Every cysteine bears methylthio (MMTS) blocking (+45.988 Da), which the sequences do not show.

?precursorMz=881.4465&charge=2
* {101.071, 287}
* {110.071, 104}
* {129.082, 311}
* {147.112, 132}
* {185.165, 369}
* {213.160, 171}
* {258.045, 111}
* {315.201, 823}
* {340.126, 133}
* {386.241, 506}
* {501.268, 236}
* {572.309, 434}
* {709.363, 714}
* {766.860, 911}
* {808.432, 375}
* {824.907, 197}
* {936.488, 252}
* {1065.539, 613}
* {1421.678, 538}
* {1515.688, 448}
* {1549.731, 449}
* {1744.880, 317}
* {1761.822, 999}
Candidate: LVQNNQEQVHADAPAK
Confidence: 99%
Not ruled out: -
Calculated monoisotopic mass: 1760.8806 Da; Mass error: -1.2 ppm; Explained intensity: 75%; Neutral mass: 1760.878 Da; Cleavage: one end was not made by the enzyme; Order not fixed by the main ion series: N4-Q6, P14-A15
Fragment ions:
  147.112 y1
  315.201 y3
  386.241 y4
  501.268 y5
  572.309 y6
  709.363 y7
  808.432 y8
  936.488 y9
  1065.539 y10
  1421.678 y13
  1549.731 y14
  824.907 y15^2
  213.160 b2
  766.860 y14-NH3^2
  185.165 a2
  101.071 immonium Q
  110.071 immonium H

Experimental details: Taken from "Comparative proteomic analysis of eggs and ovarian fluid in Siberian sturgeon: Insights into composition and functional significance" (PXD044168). Taxonomy: Acipenser baerii. The protein sample was treated with trypsin for digestion. Spectra from Orbitrap Exploris 480.